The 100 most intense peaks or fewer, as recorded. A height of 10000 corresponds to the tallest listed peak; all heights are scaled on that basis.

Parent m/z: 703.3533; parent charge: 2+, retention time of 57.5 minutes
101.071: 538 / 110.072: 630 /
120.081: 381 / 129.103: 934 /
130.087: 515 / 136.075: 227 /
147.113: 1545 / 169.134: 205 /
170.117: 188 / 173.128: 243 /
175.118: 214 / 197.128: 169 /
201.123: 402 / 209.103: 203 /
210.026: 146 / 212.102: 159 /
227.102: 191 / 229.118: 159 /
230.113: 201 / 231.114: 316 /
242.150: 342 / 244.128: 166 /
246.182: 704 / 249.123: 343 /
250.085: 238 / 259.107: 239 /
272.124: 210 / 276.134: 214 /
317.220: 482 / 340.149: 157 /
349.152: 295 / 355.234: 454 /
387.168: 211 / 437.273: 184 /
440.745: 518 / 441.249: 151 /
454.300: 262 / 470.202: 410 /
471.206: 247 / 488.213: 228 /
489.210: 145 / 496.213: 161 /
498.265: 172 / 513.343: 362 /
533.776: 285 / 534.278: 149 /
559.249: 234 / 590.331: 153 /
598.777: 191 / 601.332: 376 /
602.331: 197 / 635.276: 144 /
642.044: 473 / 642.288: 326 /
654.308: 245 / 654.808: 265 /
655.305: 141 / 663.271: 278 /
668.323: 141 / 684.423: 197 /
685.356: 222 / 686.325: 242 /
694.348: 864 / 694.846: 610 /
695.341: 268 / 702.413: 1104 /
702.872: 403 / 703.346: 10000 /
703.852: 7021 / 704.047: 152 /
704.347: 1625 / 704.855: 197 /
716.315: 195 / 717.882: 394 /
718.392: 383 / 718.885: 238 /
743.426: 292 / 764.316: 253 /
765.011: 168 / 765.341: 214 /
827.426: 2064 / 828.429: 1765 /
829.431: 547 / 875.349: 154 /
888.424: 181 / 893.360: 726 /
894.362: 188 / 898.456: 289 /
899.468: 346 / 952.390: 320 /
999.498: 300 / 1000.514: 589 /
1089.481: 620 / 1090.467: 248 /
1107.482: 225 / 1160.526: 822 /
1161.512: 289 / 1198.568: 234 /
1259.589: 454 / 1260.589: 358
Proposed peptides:
- [-17.0265]-QLDADHTEPVAVK (0.99)
Monoisotopic mass: 1404.6885 Da
Share of listed intensity explained: 56%
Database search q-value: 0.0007
Source protein: Vha-15 (WBGene00113342, A0A2A6BG49)
Organism: Pristionchus pacificus
Residues whose order the peaks leave open: Q1-D3, P9-V10
Fragment annotation: 101.071 -> immonium Q; 110.072 -> immonium H; 129.103 -> y1-H2O; 130.087 -> y1-NH3; 147.113 -> y1; 197.128 -> a2; 246.182 -> y2; 317.220 -> y3; 340.149 -> b3; 440.745 -> y8^2; 441.249 -> y8^2 iso1; 498.265 -> y9^2; 513.343 -> y5; 533.776 -> y10^2; 534.278 -> y10^2 iso1; 635.276 -> a6; 663.271 -> b6; 694.348 -> parent-H2O^2; 694.846 -> parent-H2O^2 iso1; 703.346 -> parent^2; 703.852 -> parent^2 iso1; 743.426 -> y7; 764.316 -> b7; 875.349 -> b8-H2O; 893.360 -> b8; 894.362 -> b8 iso1; 1089.481 -> b10; 1160.526 -> b11; 1259.589 -> b12; 1260.589 -> b12 iso1

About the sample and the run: Species in the dataset: Caenorhabditis briggsae and Pristionchus pacificus. The sample: material: whole animals (gravid adults); genotype: wild type; treatment: IgG control (rabbit IgG); time: adult; extract: immunoprecipitation. Proteins were subjected to digestion with trypsin. Precursors were fragmented using HCD; instrument: Q Exactive Plus.